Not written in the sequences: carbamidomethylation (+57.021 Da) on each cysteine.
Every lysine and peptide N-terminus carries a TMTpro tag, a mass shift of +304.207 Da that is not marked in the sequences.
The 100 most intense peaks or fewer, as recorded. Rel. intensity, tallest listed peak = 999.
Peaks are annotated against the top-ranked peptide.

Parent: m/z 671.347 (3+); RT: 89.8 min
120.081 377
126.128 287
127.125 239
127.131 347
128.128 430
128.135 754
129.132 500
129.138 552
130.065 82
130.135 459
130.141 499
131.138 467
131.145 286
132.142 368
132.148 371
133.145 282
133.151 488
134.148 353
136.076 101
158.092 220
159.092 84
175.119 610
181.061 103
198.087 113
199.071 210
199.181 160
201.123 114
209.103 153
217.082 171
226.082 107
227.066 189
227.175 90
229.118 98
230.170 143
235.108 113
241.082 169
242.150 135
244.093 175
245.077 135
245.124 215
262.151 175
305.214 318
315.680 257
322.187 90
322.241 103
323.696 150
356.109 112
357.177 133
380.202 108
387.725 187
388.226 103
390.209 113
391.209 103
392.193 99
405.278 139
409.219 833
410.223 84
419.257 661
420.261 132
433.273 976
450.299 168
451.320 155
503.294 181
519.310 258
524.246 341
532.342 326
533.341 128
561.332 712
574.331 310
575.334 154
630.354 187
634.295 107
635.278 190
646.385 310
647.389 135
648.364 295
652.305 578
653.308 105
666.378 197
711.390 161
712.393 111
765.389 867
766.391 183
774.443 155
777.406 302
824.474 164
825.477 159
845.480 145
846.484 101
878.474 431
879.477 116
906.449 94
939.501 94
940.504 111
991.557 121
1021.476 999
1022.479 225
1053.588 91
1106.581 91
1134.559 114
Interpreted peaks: 175.119 is y1+ +R, 262.151 is y2+ +S, 409.219 is y3+ +F, 524.246 is y4+ +D, 652.305 is y5+ +Q, 765.389 is y6+ +L, 878.474 is y7+ +L, 991.557 is y8+ +L, 1106.581 is y9+ +D, 433.273 is b1+ +Q, 561.332 is b2+ +Q, 648.364 is b3+ +S, 777.406 is b4+ +E, 906.449 is b5+ +E, 1021.476 is b6+ +D, 1134.559 is b7+ +L, 158.092 is y1-NH3+, 245.124 is y2-NH3+, 391.209 is y3-H2O+, 392.193 is y3-NH3+, 634.295 is y5-H2O+, 635.278 is y5-NH3+, 630.354 is b3-H2O+, 405.278 is a1+, 199.071 is int SE-H2O, 199.181 is int LL-CO, 201.123 is int DL-CO, 217.082 is int SE, 227.066 is int ED-H2O, 227.175 is int LL, 229.118 is int DL, 235.108 is int FS, 242.150 is int LQ, 244.093 is int QD, 245.077 is int ED, 357.177 is int LQD, 120.081 is Imm-F, 305.214 is cleaved tag, 126.128 is reporter, 127.125 is reporter, 127.131 is reporter, 128.128 is reporter, 128.135 is reporter, 129.132 is reporter, 129.138 is reporter, 130.135 is reporter, 130.141 is reporter, 131.138 is reporter, 131.145 is reporter, 132.142 is reporter, 132.148 is reporter, 133.145 is reporter, 133.151 is reporter, 134.148 is reporter, 410.223 is y3+ isotope, 653.308 is y5+ isotope, 766.391 is y6+ isotope, 879.477 is y7+ isotope, 1022.479 is b6+ isotope
Sequence: QQSEEDLLLQDFSR (prob. 0.99)
Modifications: only the fixed ones | Chemical formula: C80[13C]7H139N21[15N]2O31 | Calculated mass: 2011.0183 Da | Bond coverage: 13 of 13 | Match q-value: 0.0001 | Protein: Translocon-associated protein subunit gamma (Ssr3, Q08013) | Precursor neutral mass: 2011.019 Da | Stretches of unproven order: none
Probably mixed in: NLNQALLDLHALGSAR/3 at m/z 670.72, with 390.209 is y4+, 503.294 is y5+, 532.342 is b2+, 574.331 is y6+, 646.385 is b3+, 711.390 is y7+, 774.443 is b4+, 824.474 is y8+, 845.480 is b5+, 939.501 is y9+

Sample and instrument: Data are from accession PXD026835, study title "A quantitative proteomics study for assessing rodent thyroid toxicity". The specimen is from Rattus norvegicus. Sample details: strain: Wistar (RjHan:WI), male; material: liver; fraction: 2. The enzyme used for digestion was trypsin. The instrument in this experiment was Q Exactive HF; ions were fragmented by HCD.